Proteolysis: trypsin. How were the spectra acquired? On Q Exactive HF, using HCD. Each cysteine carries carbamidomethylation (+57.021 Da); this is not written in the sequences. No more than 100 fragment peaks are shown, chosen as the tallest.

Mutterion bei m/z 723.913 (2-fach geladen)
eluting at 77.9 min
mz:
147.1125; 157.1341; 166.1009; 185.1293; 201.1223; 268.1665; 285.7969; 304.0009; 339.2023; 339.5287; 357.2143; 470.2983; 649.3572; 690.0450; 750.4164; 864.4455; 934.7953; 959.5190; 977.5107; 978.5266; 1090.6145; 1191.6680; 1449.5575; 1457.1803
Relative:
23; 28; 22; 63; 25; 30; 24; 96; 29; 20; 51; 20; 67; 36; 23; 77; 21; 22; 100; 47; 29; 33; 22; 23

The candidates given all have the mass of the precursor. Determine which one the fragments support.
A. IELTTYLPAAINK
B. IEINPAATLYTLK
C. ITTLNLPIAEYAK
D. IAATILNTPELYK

D; IAATILNTPELYK. Matched b and y ion counts: 1 for A, 1 for B, 1 for C and 9 for D.

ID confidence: 0.99
Annotated peaks: [(147.1125, "y1"), (157.1341, "a2"), (185.1293, "b2"), (339.2023, "b4-H2O"), (357.2143, "b4"), (470.2983, "b5"), (649.3572, "y5"), (750.4164, "y6"), (864.4455, "y7"), (959.5190, "y8-H2O"), (1090.6145, "y9"), (1191.6680, "y10")]